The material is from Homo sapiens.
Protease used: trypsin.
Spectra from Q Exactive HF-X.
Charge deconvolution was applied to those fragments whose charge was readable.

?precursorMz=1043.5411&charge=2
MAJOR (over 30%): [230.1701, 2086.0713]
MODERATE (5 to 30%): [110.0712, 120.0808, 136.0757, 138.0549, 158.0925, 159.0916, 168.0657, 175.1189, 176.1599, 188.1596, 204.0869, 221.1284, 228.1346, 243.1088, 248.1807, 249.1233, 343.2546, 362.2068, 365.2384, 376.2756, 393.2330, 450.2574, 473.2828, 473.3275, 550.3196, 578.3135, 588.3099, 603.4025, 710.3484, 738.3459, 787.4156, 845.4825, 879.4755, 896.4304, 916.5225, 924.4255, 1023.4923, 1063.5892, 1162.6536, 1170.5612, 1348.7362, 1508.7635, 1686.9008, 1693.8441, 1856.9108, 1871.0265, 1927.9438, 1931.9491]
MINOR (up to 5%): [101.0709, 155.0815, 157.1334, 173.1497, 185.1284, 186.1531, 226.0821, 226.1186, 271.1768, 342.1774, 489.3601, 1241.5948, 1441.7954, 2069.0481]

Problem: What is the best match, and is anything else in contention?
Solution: (tmt)-YGQC(cam)WVFAGTLNTALR 98%

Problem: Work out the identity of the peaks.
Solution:
m/z 101.0709: imm. Q
m/z 120.0808: imm. F
m/z 136.0757: imm. Y
m/z 158.0925: y1-NH3
m/z 159.0916: imm. W
m/z 175.1189: y1
m/z 230.1701: whole tag
m/z 271.1768: y2-NH3
m/z 365.2384: a1
m/z 393.2330: b1
m/z 450.2574: b2
m/z 550.3196: a3
m/z 578.3135: b3
m/z 710.3484: a4
m/z 738.3459: b4
m/z 845.4825: y8
m/z 896.4304: a5
m/z 916.5225: y9
m/z 924.4255: b5
m/z 1023.4923: b6
m/z 1063.5892: y10
m/z 1162.6536: y11
m/z 1170.5612: b7
m/z 1241.5948: b8
m/z 1348.7362: y12
m/z 1508.7635: y13
m/z 1693.8441: y15
m/z 2086.0713: p

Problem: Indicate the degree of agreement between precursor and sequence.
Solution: A theoretical m/z of 1043.5407 puts the error at +0.4 ppm.

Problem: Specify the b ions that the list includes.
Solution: b1, b2, b3, b4, b5, b6, b7 and b8.

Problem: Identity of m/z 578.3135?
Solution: Assignment for m/z 578.3135: b3, i.e. the first 3 residues (YGQ), charge 1+.

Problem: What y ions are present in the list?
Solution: y1, y8, y9, y10, y11, y12, y13 and y15.